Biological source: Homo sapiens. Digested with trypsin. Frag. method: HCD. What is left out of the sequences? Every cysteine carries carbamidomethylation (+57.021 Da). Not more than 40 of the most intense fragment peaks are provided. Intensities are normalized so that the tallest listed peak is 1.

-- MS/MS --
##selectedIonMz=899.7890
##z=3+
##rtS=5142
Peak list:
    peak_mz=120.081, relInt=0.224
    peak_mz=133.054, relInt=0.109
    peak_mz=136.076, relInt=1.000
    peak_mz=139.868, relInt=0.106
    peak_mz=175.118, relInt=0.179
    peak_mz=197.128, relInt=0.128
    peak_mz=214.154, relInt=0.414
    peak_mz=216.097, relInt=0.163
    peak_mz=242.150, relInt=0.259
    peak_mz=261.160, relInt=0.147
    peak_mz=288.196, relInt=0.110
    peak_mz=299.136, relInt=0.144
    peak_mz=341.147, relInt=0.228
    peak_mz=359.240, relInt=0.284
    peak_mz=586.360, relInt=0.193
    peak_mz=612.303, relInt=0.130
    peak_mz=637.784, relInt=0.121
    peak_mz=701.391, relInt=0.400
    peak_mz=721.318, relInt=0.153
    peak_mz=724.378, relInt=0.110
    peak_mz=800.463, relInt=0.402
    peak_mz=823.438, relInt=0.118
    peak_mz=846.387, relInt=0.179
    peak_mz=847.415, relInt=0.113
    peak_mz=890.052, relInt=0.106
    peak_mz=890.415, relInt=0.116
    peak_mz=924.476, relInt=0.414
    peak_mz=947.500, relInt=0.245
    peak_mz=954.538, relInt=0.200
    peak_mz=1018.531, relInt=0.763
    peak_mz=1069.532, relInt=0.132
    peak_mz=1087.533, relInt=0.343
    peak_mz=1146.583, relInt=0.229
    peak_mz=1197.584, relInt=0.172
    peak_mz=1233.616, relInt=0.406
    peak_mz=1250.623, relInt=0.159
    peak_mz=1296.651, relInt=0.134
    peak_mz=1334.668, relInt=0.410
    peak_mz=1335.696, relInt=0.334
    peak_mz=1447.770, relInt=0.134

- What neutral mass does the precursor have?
  Take the m/z, subtract 1.00728, multiply what remains by 3, and you get 2696.345 Da.

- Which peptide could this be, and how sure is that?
  QLPQDLGTAYYLTSQAM[Oxidation]VDNLALR
ID confidence: 0.99

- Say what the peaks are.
  136.076 immonium Y
175.118 y1
214.154 a2
216.097 internal SQ
242.150 b2
341.147 internal PQD
359.240 y3
586.360 y5
701.391 y6
724.378 y13++
800.463 y7
924.476 b9
947.500 y8
954.538 y9-CH4SO
1018.531 y9
1069.532 b10-H2O
1087.533 b10
1146.583 y10
1233.616 y11
1250.623 b11
1334.668 y12
1447.770 y13

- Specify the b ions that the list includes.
  b2, b9, b10 and b11.